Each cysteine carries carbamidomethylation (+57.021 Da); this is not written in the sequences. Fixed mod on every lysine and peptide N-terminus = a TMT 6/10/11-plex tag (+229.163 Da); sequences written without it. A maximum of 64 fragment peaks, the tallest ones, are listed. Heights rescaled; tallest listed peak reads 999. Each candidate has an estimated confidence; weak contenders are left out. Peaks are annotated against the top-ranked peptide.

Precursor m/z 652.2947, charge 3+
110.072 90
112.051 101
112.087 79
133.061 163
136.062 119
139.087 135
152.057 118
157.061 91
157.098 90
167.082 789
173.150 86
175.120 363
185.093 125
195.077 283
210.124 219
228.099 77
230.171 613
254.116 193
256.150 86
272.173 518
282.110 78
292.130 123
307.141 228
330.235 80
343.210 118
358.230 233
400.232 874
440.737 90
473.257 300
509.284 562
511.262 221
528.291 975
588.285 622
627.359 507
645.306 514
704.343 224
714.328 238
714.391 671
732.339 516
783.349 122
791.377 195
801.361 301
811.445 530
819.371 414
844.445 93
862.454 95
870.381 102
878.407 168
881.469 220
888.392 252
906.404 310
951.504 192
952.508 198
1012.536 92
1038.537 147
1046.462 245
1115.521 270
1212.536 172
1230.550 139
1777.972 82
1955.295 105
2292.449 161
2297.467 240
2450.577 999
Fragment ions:
immonium R-NH3	112.09
internal PS-CO	157.10
internal PS-H2O	167.08
y1	175.12
internal PS	185.09
tag ion	230.17
y2	272.17
a1	330.24
y3	343.21
b1	358.23
y4	400.23
y9-H3PO4(2+)	440.74
b2	473.26
y5-NH3	511.26
y5	528.29
b3	588.29
y6	627.36
b4	645.31
a5	704.34
b5-H2O	714.33
y7	714.39
b5	732.34
a6	791.38
b6-H2O	801.36
y8	811.45
b6	819.37
a7	878.41
b7-H2O	888.39
b7	906.40
y10-H3PO4	951.50
y10-H3PO4 iso1	952.51
y11-H3PO4	1038.54
b9-H3PO4	1046.46
b11-H3PO4	1230.55
Possible sequences:
* QDDGSSSAS(+79.97)PSVQGAPR [0.99]
Mods: phosphorylation on S9 | Chemical formula: C72[13C]4H125N23[15N]O34P | Calculated mass: 1953.8632 Da | Error: -0.5 ppm | Backbone bonds with an ion: 15 of 16 | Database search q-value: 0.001 | Protein match: WAS protein family homolog 6 (WASH6P, Q9NQA3) | Protein's organism: Homo sapiens | Measured neutral mass: 1953.862 Da | Stretches of unproven order: A8-S9

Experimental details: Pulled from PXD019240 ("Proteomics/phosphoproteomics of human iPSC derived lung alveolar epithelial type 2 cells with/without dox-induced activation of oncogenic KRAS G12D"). The sample is from Homo sapiens. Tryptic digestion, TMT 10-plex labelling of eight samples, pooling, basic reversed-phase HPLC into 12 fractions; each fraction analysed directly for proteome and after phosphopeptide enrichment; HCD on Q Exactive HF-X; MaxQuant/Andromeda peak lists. Sample details: strain: iPSC line with NKX2-1 GFP and SFTPC tdTomato reporters; material: iPSC-derived alveolar epithelial type 2 cells; genotype: doxycycline-inducible KRAS G12D in AAVS1; extract: phosphopeptide enrichment; tmt mix: doxycycline vs vehicle. Protease: trypsin. Note that the instrument was Q Exactive HF-X. The software merged each recognised isotope cluster into one peak at charge 1.